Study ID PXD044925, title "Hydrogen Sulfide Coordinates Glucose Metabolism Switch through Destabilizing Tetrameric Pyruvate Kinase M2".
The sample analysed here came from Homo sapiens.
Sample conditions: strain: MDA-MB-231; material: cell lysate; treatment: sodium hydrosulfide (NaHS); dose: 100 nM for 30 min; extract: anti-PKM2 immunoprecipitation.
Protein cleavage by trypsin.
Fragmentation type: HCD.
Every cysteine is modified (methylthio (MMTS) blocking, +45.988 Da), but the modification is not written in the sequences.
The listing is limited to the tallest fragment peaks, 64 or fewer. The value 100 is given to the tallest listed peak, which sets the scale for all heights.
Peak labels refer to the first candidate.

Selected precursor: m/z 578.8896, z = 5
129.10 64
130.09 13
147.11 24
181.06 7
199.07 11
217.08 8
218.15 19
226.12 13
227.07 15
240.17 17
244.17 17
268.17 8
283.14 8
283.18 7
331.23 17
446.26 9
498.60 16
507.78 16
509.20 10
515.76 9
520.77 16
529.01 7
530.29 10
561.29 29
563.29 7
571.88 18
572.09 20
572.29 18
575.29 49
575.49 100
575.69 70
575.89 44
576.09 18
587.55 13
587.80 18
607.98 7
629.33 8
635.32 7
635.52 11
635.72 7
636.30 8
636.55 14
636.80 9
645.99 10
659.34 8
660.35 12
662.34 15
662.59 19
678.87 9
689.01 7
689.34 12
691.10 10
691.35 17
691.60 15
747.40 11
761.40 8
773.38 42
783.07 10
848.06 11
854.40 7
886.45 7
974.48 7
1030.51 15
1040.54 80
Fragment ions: 147.11 [y1 +K] | 218.15 [y2 +A] | 331.23 [y3 +I] | 446.26 [y4 +D] | 561.29 [y5 +N[+0.9840]] | 660.35 [y6 +V] | 761.40 [y7 +T] | 1030.51 [y10 +PGD] | 515.76 [y10(2+)] | 678.87 [y13(2+) +VVK] | 747.40 [y14(2+) +H] | 498.60 [y14(3+)] | 645.99 [y19(3+)] | 689.01 [y20(3+) +E] | 783.07 [y23(3+) +PGK] | 129.10 [y1-18] | 130.09 [y1-17] | 227.07 [b2-18] | 217.08 [a2] | 575.29 [parent-18(5+)] | 575.49 [parent-17(5+)] | 283.18 [internal KPG] | 575.69 [parent-17(5+) 13C] | 575.89 [parent-17(5+) 13C2] | 576.09 [parent-17(5+) 13C3] | 689.34 [y20(3+) 13C]
Best hit: EDGNKPGKEDGNGVHVVKPGDTVN[+0.9840]DIAK (confidence 99%)
PTMs: deamidation on N24
Calculated monoisotopic mass: 2889.4104 Da
Precursor error: +0.4 ppm
Observed mass: 2889.412 Da
Stretches of unproven order: E1-K5, P6-K8, D10-V14, V16-K18, P19-D21